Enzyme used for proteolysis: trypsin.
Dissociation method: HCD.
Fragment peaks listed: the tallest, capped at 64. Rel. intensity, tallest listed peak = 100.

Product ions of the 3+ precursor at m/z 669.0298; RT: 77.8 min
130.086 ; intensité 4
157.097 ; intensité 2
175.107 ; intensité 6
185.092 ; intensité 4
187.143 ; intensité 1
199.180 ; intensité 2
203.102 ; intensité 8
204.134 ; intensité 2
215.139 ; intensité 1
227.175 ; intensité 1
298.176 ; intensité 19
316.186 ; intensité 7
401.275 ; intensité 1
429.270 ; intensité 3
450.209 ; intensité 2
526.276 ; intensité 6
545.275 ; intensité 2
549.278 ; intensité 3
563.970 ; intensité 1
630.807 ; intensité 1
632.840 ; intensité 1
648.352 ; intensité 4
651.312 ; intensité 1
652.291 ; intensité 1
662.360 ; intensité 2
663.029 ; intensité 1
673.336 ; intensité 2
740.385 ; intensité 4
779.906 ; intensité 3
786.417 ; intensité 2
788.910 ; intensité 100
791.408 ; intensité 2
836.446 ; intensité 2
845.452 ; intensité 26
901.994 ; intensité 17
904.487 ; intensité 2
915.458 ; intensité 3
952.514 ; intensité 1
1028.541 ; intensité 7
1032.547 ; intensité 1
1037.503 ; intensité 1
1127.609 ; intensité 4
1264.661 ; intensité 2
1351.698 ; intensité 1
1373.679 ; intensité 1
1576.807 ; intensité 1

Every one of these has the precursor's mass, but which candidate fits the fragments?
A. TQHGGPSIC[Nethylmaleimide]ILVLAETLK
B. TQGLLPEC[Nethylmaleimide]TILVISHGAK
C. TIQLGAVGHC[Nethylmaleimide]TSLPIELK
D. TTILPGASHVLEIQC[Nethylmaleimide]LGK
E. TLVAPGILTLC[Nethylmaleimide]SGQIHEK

Answer D: TTILPGASHVLEIQC[Nethylmaleimide]LGK. Ion types: b and y; matched: 1 for A, 1 for B, 2 for C, 19 for D and 2 for E.

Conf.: 99%
Labelled peaks: 130.086 (y1-17), 175.107 (a2), 185.092 (b2-18), 187.143 (TI-28 internal), 199.180 (IL-28 internal), 203.102 (b2), 204.134 (y2), 215.139 (TI internal), 227.175 (IL internal), 298.176 (b3-18), 316.186 (b3), 401.275 (a4), 429.270 (b4), 450.209 (PGASH internal), 545.275 (y4), 549.278 (PGASHV internal), 563.970 (y15(3+)), 632.840 (y10(2+)), 663.029 (precursor-18(3+)), 673.336 (y5), 740.385 (y13(2+)), 779.906 (y14-18(2+)), 786.417 (y6), 788.910 (y14(2+)), 836.446 (y15-18(2+)), 845.452 (y15(2+)), 901.994 (y16(2+)), 915.458 (y7), 952.514 (y17(2+)), 1028.541 (y8), 1127.609 (y9), 1264.661 (y10), 1351.698 (y11), 1576.807 (y14)